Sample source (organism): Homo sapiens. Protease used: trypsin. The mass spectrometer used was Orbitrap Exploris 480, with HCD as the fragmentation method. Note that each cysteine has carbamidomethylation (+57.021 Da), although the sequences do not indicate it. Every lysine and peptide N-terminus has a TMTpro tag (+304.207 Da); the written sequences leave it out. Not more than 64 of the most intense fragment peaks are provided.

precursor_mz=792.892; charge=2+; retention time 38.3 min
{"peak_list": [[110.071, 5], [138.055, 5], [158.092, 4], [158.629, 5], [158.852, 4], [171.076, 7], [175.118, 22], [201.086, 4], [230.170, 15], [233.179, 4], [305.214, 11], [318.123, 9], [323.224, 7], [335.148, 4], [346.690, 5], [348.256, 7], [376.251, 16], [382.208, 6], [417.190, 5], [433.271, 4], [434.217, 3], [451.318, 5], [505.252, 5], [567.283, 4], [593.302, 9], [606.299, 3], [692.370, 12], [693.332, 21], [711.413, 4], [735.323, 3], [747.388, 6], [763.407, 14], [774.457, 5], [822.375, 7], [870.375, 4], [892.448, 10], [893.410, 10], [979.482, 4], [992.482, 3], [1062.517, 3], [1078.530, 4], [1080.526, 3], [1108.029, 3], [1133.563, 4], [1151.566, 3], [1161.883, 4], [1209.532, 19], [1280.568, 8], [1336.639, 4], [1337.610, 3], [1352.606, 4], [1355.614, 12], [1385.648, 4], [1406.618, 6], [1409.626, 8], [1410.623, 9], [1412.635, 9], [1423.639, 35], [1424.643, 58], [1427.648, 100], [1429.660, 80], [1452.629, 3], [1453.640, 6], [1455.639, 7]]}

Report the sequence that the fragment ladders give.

Charge 2+ and m/z 792.892 put the neutral mass of the precursor at 1583.769 Da.

y ladder (C-terminus first), start = water + proton (19.018):
y1 175.118: +156.100 = R
y2 335.148: +160.030 = C(+57.02)
y3 434.217: +99.069 = V
y4 505.252: +71.035 = A
y5 606.299: +101.047 = T
y6 693.332: +87.033 = S
y7 822.375: +129.043 = E
y8 893.410: +71.035 = A
y9 992.482: +99.072 = V
y11 1209.532: +217.050 = possibly C(+57.02) + G
Remainder from the last y ion to MH+: 375.24 = A with the terminal +304.21

Take a proton (1.007) as the start and read the b series from the N-terminus:
b1 376.251: +375.244 = A with the terminal +304.21
b2 433.271: +57.020 = G
b3 593.302: +160.031 = C(+57.02)
b4 692.370: +99.068 = V
b5 763.407: +71.037 = A
b6 892.448: +129.041 = E
b7 979.482: +87.034 = S
b8 1080.526: +101.044 = T
b9 1151.566: +71.040 = A
How far from the last b ion to MH+ minus water? 415.20 = an unresolved gap

It matches AGCVAESTAVCR, which is 1583.772 Da by calculation.

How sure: firm
Marked peaks: y1-NH3 158.09 | y1 175.12 | intact tag 305.21 | y2-NH3 318.12 | y2 335.15 | a1 348.26 | b1 376.25 | y3-NH3 417.19 | b2 433.27 | y3 434.22 | y4 505.25 | b3 593.30 | y5 606.30 | b4 692.37 | y6 693.33 | b5 763.41 | y7 822.38 | b6 892.45 | y8 893.41 | b7 979.48 | y9 992.48 | b8-H2O 1062.52 | b8 1080.53 | b9-H2O 1133.56 | b9 1151.57 | y11 1209.53